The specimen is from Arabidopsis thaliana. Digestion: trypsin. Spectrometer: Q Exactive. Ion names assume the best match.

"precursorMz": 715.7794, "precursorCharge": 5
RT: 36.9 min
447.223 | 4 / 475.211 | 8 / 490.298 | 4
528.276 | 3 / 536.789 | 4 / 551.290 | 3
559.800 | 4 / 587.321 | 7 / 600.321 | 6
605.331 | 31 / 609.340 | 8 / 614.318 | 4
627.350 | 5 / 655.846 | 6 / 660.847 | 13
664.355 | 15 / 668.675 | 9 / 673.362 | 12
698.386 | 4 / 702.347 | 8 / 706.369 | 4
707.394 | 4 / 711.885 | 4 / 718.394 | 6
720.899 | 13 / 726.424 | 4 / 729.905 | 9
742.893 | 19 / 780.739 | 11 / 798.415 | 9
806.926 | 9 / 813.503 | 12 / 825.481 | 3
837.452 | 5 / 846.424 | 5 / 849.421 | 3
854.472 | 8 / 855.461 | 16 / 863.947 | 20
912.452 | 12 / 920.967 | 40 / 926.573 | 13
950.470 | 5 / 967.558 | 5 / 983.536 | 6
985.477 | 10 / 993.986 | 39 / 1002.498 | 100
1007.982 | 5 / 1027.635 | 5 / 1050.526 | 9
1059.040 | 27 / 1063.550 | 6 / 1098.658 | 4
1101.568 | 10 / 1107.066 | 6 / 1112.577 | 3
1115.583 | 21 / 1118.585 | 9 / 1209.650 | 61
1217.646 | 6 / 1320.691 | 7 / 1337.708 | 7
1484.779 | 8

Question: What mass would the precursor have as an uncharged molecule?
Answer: It is 3573.861 Da, since (m/z − 1.00728) × 5 gives that value.

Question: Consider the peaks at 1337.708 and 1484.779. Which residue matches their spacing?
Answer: For a gap of 147.071, the match is phenylalanine (F), with residue mass 147.068.

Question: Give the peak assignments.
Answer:
718.394 → y6
855.461 → y7
1209.650 → y10
1337.708 → y11
1484.779 → y12
742.893 → y12 2+
806.926 → y13 2+
863.947 → y14 2+
920.967 → y15 2+
614.318 → y15 3+
1002.498 → y16 2+
668.675 → y16 3+
1059.040 → y17 2+
706.369 → y17 3+
1115.583 → y18 2+
605.331 → b5
1118.585 → b10
559.800 → b10 2+
1217.646 → b11
609.340 → b11 2+
673.362 → b12 2+
729.905 → b13 2+
837.452 → y7-H2O
1320.691 → y11-NH3
660.847 → y11-NH3 2+
798.415 → y13-NH3 2+
912.452 → y15-NH3 2+
993.986 → y16-NH3 2+
1050.526 → y17-NH3 2+
1107.066 → y18-NH3 2+
587.321 → b5-H2O
702.347 → b6-H2O
1101.568 → b10-NH3
551.290 → b10-NH3 2+
600.321 → b11-H2O 2+
664.355 → b12-H2O 2+
720.899 → b13-H2O 2+

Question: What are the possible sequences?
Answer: QTYVLDKNGVVQLIYNNQFQPEKHIDETLK [99%]

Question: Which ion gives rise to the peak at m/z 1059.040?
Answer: It is y17 2+ at m/z 1059.040: the last 17 residues (IYNNQFQPEKHIDETLK), charge 2+.

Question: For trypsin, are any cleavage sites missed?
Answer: Yes: after K7 and K23 (2 in all).